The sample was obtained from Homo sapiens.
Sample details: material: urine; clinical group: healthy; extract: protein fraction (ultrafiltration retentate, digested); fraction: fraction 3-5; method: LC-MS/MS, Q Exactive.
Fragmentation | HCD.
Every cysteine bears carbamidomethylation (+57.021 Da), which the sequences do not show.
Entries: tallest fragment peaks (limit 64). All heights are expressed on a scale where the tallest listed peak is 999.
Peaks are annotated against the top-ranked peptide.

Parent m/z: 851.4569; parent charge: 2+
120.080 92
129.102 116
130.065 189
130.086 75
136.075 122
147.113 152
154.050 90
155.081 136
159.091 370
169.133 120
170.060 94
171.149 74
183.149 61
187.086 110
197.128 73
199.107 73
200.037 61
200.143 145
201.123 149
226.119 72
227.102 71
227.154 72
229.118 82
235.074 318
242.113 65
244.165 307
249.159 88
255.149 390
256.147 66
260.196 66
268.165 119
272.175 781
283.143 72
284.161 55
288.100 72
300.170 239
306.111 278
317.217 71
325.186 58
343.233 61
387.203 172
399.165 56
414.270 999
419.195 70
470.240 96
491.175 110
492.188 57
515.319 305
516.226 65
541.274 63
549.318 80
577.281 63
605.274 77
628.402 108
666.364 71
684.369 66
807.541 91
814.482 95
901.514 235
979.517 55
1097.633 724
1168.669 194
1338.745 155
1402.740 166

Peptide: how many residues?
15 residues long.

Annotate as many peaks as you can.
129.102: y1-H2O; 130.086: y1-NH3; 147.113: y1; 155.081: internal PG; 159.091: immonium W; 169.133: internal PV-CO; 197.128: internal PV; 199.107: internal TP; 201.123: internal LS; 235.074: internal SM[+15.9949]; 260.196: y2; 268.165: internal APV; 272.175: a2; 284.161: internal PVS; 288.100: internal SM[+15.9949]A-H2O; 300.170: b2; 306.111: internal SM[+15.9949]A; 317.217: y3; 387.203: b3; 414.270: y4; 419.195: internal LSM[+15.9949]A; 470.240: b4-CH4SO; 515.319: y5; 516.226: b4-H2O; 541.274: b5-CH4SO; 549.318: y10²⁺; 577.281: a5; 605.274: b5; 628.402: y6; 684.369: internal PVSWIT; 814.482: y7; 901.514: y8; 1097.633: y10; 1168.669: y11; 1338.745: y13-CH4SO; 1402.740: y13

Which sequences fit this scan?
#1 WLSM[+15.9949]APVSWITPGLK: near certain

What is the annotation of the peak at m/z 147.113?
At m/z 147.113: y1, corresponding to the last residue (K), charge 1+.

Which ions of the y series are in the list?
y1, y2, y3, y4, y5, y6, y7, y8, y10, y11 and y13.

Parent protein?
Alpha-1B-glycoprotein (A1BG, P04217), residues 120 to 134.